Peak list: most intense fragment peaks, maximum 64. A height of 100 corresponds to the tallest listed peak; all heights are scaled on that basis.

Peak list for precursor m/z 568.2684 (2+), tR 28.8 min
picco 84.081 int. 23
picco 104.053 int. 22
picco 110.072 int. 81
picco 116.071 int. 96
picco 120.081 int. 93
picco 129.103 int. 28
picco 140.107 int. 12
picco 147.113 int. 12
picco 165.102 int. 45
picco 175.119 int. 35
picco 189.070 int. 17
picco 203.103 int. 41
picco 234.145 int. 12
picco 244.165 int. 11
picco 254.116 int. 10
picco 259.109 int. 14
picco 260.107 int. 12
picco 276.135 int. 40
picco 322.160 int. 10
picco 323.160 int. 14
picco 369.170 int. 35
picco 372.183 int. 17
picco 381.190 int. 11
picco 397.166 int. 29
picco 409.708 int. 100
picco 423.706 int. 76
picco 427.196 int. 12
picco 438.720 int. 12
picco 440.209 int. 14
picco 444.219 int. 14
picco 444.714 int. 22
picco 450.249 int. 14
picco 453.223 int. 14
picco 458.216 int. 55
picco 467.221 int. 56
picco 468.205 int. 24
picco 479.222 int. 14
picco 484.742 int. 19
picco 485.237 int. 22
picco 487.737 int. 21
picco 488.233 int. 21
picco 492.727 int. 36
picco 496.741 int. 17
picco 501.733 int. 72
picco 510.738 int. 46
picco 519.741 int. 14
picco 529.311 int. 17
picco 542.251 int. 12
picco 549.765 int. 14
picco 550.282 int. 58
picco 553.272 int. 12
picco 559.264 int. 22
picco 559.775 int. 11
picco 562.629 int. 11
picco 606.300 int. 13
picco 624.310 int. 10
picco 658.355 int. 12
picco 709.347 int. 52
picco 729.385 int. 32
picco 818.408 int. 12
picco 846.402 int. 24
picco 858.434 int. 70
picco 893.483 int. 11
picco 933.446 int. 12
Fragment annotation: y1 at 116.071, y2 at 203.103, y4 at 427.196, y8^2 at 438.720, b2 at 189.070, b3 at 260.107, b4 at 397.166, b5 at 468.205, b7 at 709.347, b8 at 846.402, b8^2 at 423.706, b9 at 933.446, b9^2 at 467.221, b10^2 at 510.738, b9-18^2 at 458.216, b10-18^2 at 501.733, a4 at 369.170, a5 at 440.209, a8 at 818.408, prec-18^2 at 559.264, int(HAGK(prop)) at 450.249, imm(M) at 104.053, imm(H) at 110.072
Candidate: MGAHAGK(prop)HSSP
Chance of being right: 90%
Molecular formula: C47H74N16O15S
Calculated monoisotopic mass: 1134.5240 Da
Precursor error: -1.6 ppm
Bond coverage: 8 of 10
From protein: Pre-mRNA-splicing factor RBM22 (RBM22, Q9NW64)
Taxon: Homo sapiens
Neutral mass: 1134.522 Da
Stretches of unproven order: M1-G2, G6-K7

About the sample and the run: The sample was prepared from Homo sapiens. Conditions of this sample: strain: U2OS; material: cells (histone gel bands from total extract). Proteins were subjected to digestion with trypsin. Instrument: Q Exactive HF, HCD.